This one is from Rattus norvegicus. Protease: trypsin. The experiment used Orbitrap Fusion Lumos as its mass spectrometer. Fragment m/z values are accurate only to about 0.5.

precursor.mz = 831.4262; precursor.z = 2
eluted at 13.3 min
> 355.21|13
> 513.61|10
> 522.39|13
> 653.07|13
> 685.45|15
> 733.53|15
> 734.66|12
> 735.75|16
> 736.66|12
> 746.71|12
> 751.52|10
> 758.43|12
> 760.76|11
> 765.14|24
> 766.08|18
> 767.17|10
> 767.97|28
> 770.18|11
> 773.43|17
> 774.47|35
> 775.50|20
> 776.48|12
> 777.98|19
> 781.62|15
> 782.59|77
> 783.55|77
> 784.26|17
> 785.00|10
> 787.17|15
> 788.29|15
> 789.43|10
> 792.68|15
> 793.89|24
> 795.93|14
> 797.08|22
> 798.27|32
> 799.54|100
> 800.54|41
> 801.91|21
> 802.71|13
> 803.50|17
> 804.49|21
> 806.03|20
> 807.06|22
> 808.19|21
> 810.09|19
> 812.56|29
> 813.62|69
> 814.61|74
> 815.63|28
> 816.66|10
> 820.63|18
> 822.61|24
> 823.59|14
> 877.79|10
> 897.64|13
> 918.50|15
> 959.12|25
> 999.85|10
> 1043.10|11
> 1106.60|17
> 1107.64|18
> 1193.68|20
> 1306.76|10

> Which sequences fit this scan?
LGGKLSPEDKETMEK
Match probability: 99%

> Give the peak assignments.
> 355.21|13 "?"
> 513.61|10 "?"
> 522.39|13 "?"
> 653.07|13 "?"
> 685.45|15 "?"
> 733.53|15 "?"
> 734.66|12 "?"
> 735.75|16 "?"
> 736.66|12 "?"
> 746.71|12 "y13++"
> 751.52|10 "?"
> 758.43|12 "?"
> 760.76|11 "?"
> 765.14|24 "?"
> 766.08|18 "?"
> 767.17|10 "?"
> 767.97|28 "?"
> 770.18|11 "?"
> 773.43|17 "?"
> 774.47|35 "?"
> 775.50|20 "?"
> 776.48|12 "?"
> 777.98|19 "?"
> 781.62|15 "?"
> 782.59|77 "b8+"
> 783.55|77 "?"
> 784.26|17 "?"
> 785.00|10 "?"
> 787.17|15 "?"
> 788.29|15 "?"
> 789.43|10 "?"
> 792.68|15 "?"
> 793.89|24 "?"
> 795.93|14 "?"
> 797.08|22 "?"
> 798.27|32 "?"
> 799.54|100 "?"
> 800.54|41 "?"
> 801.91|21 "?"
> 802.71|13 "?"
> 803.50|17 "?"
> 804.49|21 "?"
> 806.03|20 "?"
> 807.06|22 "?"
> 808.19|21 "?"
> 810.09|19 "?"
> 812.56|29 "?"
> 813.62|69 "?"
> 814.61|74 "?"
> 815.63|28 "?"
> 816.66|10 "?"
> 820.63|18 "?"
> 822.61|24 "precursor-H2O++"
> 823.59|14 "?"
> 877.79|10 "?"
> 897.64|13 "b9+"
> 918.50|15 "?"
> 959.12|25 "?"
> 999.85|10 "?"
> 1043.10|11 "?"
> 1106.60|17 "y9+"
> 1107.64|18 "?"
> 1193.68|20 "y10+"
> 1306.76|10 "y11+"

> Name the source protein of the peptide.
Endoplasmic reticulum chaperone BiP (Hspa5, P06761), residues 582 to 596.

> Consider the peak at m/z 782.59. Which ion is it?
The peak at m/z 782.59 comes from b8+, that is, the first 8 residues (LGGKLSPE), charge 1+.

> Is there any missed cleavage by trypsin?
The enzyme failed to cut after K4 and K10, giving a count of 2.

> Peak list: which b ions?
b8 and b9.